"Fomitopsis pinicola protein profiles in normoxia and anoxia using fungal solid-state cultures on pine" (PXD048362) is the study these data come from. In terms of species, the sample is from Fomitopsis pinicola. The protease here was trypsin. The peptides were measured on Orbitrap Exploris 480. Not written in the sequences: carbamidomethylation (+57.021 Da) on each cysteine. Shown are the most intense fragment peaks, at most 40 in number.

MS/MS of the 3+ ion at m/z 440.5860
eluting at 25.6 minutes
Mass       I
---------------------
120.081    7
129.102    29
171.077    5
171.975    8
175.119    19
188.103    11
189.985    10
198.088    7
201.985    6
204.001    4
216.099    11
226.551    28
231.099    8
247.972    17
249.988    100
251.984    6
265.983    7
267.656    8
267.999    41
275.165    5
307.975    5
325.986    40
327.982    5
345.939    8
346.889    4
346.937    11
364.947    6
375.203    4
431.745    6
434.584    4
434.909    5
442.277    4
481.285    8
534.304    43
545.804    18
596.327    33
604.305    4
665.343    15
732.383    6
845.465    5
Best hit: KTEVLAEAFRR, 0.99
PTMs: none
Formula: C58H98N18O17
Theoretical neutral mass: 1318.7357 Da
Precursor mass error: +0.3 ppm
Explained intensity: 21%
Interpreted peaks:
  596.327 y10++
  175.119 y1
  545.804 y9++
  481.285 y8++
  120.081 immonium F
  732.383 y6-NH3
  431.745 y7++
  434.909 precursor-NH3+++
  275.165 y4++
  845.465 y7-NH3
  434.584 precursor-H2O+++
  375.203 y6++